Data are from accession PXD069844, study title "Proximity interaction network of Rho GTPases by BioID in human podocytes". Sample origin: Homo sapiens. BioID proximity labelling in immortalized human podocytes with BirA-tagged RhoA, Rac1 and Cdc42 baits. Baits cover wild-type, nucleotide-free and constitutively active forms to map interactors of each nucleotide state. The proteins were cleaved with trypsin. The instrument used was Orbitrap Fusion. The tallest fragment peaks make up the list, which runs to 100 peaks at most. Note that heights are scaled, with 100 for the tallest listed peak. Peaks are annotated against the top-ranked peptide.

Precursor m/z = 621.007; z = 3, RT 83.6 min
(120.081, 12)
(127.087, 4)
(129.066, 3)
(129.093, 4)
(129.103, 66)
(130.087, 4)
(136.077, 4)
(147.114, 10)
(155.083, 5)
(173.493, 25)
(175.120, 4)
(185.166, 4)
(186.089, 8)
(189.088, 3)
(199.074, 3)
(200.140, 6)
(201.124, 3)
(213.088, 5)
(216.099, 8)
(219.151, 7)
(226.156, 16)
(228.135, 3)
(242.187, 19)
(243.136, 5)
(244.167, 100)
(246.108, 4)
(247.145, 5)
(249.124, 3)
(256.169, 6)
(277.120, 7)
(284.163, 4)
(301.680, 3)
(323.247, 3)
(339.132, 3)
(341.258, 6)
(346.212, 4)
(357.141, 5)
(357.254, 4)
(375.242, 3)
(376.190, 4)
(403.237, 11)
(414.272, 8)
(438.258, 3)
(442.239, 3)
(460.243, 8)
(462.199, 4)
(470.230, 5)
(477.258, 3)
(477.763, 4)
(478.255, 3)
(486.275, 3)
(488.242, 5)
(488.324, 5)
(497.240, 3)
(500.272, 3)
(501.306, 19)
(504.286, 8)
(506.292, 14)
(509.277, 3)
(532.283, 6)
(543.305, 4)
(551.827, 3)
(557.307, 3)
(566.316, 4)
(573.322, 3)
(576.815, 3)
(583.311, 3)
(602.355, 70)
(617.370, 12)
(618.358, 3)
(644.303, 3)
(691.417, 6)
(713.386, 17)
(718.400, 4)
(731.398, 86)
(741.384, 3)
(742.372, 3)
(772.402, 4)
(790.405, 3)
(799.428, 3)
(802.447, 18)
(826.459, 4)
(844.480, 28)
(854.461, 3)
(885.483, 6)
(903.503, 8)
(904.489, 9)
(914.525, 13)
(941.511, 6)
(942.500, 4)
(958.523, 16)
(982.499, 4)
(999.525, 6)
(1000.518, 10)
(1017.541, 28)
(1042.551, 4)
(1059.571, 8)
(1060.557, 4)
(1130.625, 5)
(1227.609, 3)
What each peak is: 147.114 is y1+ +K; 244.167 is y2+ +P; 357.254 is y3+ +L; 414.272 is y4+ +G; 501.306 is y5+ +S; 602.355 is y6+ +T; 301.680 is y6++; 731.398 is y7+ +E; 844.480 is y8+ +I; 958.523 is y9+ +N; 1059.571 is y10+ +T; 583.311 is y16+++; 242.187 is b2+ +IK; 341.258 is b3+ +V; 488.324 is b4+ +F; 617.370 is b5+ +E; 802.447 is b7+ +GQ; 903.503 is b8+ +T; 1017.541 is b9+ +N; 509.277 is b9++; 1130.625 is b10+ +I; 129.103 is y1-H2O+; 130.087 is y1-NH3+; 226.156 is y2-H2O+; 713.386 is y7-H2O+; 826.459 is y8-H2O+; 941.511 is y9-NH3+; 1042.551 is y10-NH3+; 323.247 is b3-H2O+; 885.483 is b8-H2O+; 999.525 is b9-H2O+; 1000.518 is b9-NH3+; 500.272 is b9-H2O++; 557.307 is b10-NH3++; 186.089 is internal GQ; 189.088 is internal TS; 200.140 is internal NI-CO; 216.099 is internal TN; 219.151 is internal VF-CO; 228.135 is internal NI; 243.136 is internal IE; 246.108 is internal TSG; 247.145 is internal VF; 249.124 is internal FE-CO; 277.120 is internal FE; 375.242 is internal KVF; 376.190 is internal VFE; 462.199 is internal FEGQ; 504.286 is internal KVFE; 120.081 is imm F
Candidate sequences:
1. IKVFEGQTNIETSGLPK [99%]
Chemical formula: C83H137N21O27
Monoisotopic mass: 1859.9993 Da
Share of listed intensity explained: 74%
Bond coverage: 15 of 16
Protein match: SH3 domain-containing protein 19 (SH3D19, Q5HYK7)
Location: 17-33
Organism: Homo sapiens
Neutral mass: 1859.999 Da
Residues whose order the peaks leave open: G6-Q7